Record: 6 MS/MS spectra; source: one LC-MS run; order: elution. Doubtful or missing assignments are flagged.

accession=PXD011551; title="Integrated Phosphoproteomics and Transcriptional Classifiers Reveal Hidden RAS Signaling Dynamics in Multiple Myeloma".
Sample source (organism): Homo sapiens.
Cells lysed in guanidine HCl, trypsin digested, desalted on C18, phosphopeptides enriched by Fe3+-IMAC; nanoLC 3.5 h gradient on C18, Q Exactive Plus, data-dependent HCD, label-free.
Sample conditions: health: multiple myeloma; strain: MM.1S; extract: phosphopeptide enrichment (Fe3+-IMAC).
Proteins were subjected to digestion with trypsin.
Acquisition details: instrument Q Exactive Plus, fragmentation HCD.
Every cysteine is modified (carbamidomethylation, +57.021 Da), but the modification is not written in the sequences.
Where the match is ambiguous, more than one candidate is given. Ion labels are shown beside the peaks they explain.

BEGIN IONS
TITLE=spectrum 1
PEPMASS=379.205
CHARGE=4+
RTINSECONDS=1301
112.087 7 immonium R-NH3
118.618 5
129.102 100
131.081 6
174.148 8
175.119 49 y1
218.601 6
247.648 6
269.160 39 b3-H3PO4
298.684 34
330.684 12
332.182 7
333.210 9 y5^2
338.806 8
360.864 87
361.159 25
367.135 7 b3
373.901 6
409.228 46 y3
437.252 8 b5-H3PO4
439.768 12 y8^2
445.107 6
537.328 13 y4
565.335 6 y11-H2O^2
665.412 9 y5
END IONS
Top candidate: KS(ph)APATGGVKKPHR (confidence 75%) / KSAPAT(ph)GGVKKPHR (confidence 20%)
The site of the modification is ambiguous.

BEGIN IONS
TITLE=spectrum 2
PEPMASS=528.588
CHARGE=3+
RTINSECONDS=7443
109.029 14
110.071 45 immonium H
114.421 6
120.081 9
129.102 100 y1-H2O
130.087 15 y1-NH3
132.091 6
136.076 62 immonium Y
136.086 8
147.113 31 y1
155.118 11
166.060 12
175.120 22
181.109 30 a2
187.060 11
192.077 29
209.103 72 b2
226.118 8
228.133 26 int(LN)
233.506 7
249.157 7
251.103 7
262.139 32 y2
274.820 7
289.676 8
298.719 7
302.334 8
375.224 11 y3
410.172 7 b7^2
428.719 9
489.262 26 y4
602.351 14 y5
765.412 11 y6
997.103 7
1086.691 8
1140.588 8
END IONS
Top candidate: AHSKS(ph)LDYLNLDK (confidence 65%) / AHS(ph)KSLDYLNLDK (confidence 30%)
The site of the modification is ambiguous.

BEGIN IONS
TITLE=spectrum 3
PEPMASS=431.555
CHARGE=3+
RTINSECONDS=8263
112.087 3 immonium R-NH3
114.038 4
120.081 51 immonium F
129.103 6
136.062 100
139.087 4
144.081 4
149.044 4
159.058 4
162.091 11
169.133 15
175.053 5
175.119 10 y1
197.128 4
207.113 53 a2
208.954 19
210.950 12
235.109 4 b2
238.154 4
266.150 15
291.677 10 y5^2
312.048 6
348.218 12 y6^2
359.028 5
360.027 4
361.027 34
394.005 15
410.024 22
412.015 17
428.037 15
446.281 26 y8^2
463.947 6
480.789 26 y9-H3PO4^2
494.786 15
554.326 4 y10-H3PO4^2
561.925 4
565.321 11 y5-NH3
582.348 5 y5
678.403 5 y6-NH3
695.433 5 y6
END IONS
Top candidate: SFS(ph)PVLGPRPR (confidence 99%)
PTMs: phosphorylation on S3 | Matched intensity: 39% | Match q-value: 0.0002

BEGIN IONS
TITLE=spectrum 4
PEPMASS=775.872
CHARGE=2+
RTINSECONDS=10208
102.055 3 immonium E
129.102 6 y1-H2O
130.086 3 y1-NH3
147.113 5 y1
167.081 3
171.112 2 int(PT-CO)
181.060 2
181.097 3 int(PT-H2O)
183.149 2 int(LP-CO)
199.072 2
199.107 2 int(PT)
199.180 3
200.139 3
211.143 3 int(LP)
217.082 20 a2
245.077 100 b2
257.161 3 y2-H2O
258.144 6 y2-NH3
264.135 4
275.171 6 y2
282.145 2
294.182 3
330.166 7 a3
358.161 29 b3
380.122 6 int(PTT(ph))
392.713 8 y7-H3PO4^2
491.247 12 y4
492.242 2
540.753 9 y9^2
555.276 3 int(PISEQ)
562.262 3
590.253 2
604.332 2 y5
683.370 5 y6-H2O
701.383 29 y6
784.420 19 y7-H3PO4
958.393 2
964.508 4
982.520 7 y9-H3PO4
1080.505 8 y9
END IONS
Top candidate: DEILPTT(ph)PISEQK (confidence 99%)
PTMs: phosphorylation on T7 | Matched intensity: 90%

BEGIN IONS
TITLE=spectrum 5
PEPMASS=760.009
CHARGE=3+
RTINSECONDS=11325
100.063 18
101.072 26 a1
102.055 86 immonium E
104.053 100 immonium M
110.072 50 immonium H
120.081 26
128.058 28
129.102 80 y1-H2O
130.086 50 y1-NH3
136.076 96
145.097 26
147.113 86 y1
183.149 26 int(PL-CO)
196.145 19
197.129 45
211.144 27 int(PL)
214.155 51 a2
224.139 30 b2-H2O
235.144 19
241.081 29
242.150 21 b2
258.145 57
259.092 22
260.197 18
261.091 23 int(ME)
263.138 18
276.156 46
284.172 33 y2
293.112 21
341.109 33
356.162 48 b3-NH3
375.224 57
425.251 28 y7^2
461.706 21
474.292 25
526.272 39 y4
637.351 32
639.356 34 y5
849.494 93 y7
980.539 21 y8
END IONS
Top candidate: QLMAS(ph)PSQDMEMPLINQHK (confidence 80%) / QLMASPS(ph)QDMEMPLINQHK (confidence 10%)
The site of the modification is ambiguous.

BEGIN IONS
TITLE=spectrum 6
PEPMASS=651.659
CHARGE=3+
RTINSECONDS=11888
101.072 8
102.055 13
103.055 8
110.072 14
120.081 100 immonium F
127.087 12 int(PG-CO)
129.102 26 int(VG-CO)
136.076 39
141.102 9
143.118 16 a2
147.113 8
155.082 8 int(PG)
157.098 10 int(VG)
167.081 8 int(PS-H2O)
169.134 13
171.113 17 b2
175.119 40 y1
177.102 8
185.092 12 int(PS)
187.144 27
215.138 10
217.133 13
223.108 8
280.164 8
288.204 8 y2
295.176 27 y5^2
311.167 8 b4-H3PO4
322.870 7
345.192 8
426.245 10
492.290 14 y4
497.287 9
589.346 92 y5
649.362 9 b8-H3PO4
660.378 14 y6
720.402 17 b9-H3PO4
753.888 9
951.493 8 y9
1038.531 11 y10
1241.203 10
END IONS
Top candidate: AVGT(ph)PVAAAPSSGFAPGFLR (confidence 95%)
PTMs: phosphorylation on T4 | Matched intensity: 66% | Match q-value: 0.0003